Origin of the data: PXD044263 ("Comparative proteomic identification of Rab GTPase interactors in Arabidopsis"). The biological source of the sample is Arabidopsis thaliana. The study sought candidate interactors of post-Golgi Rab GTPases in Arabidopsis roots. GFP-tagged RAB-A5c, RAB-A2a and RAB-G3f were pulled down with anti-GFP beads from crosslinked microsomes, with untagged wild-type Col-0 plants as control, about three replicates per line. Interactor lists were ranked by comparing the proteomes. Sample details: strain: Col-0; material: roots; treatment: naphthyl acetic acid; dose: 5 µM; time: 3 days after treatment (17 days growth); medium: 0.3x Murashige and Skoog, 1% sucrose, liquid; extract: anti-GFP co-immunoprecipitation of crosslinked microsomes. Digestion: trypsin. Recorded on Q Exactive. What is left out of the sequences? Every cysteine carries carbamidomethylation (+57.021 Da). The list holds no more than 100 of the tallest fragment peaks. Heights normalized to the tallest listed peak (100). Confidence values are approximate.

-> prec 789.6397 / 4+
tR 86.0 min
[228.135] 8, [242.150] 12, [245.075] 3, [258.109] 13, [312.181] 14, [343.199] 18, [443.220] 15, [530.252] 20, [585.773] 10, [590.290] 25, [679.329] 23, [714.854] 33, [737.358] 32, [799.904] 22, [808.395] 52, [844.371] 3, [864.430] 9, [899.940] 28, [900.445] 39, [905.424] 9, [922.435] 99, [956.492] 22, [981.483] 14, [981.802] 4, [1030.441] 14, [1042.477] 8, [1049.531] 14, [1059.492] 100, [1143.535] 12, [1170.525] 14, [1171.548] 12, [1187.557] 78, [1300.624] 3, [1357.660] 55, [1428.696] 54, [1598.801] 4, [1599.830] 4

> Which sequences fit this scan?
TLAGVEDEDKWLAEGIAGIQHNAFFMHR
ID confidence: very high

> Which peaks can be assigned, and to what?
m/z 1059.492: y(8)
m/z 922.435: y(7)
m/z 1187.557: y(9)
m/z 1357.660: b(12)
m/z 1428.696: b(13)
m/z 808.395: y(6)
m/z 900.445: b(17)^2+i
m/z 714.854: b(13)^2
m/z 737.358: y(5)
m/z 899.940: b(17)^2
m/z 590.290: y(4)
m/z 679.329: b(12)^2
m/z 799.904: y(14)^2
m/z 956.492: y(17)^2
m/z 530.252: y(8)^2
m/z 343.199: b(4)
m/z 443.220: y(3)
m/z 1049.531: y(18)^2
m/z 1170.525: y(9)-17
m/z 312.181: y(2)
m/z 258.109: int AEG
m/z 242.150: int IQ
m/z 585.773: y(9)-17^2
m/z 864.430: b(16)^2
m/z 905.424: y(23)^3
m/z 228.135: int AGV
m/z 1042.477: y(8)-17
m/z 1598.801: y(14)
m/z 1300.624: y(10)
m/z 245.075: int ED

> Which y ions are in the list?
y2, y3, y4, y5, y6, y7, y8, y9, y10, y14, y17, y18 and y23.

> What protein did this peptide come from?
Vacuolar protein sorting-associated protein 35B (VPS35B, F4I0P8), residues 3 to 30 (other genes whose proteins hold it: 3).